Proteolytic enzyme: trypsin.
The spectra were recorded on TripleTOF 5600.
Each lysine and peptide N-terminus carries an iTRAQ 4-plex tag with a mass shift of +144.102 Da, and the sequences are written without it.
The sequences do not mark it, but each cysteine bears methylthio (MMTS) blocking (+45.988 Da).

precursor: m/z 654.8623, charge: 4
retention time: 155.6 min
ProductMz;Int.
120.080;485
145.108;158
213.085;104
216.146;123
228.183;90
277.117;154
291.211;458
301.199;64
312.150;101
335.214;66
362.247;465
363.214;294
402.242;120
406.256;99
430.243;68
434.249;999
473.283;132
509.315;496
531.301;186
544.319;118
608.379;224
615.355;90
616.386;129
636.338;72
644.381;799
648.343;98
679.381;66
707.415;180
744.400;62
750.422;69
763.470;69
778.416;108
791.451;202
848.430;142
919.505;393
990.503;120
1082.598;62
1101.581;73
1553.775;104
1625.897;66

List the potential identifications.
AFAPIFEAAAEKYPDVVFAK
Assignment confidence: firm

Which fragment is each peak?
291.211 [y1] | 362.247 [y2] | 509.315 [y3] | 608.379 [y4] | 1082.598 [y8] | 1625.897 [y12] | 216.146 [b1] | 363.214 [b2] | 434.249 [b3] | 531.301 [b4] | 644.381 [b5] | 791.451 [b6] | 335.214 [a2] | 406.256 [a3] | 616.386 [a5] | 213.085 [PD internal] | 277.117 [FE internal] | 312.150 [PDV internal] | 402.242 [EK internal] | 473.283 [AEK internal] | 544.319 [AAEK internal] | 636.338 [AEKY internal] | 648.343 [KYPD internal] | 120.080 [F immonium] | 145.108 [cleaved tag]

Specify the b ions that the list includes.
b1, b2, b3, b4, b5 and b6.

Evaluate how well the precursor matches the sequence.
The error is -6.3 ppm, given a calculated m/z of 654.8664.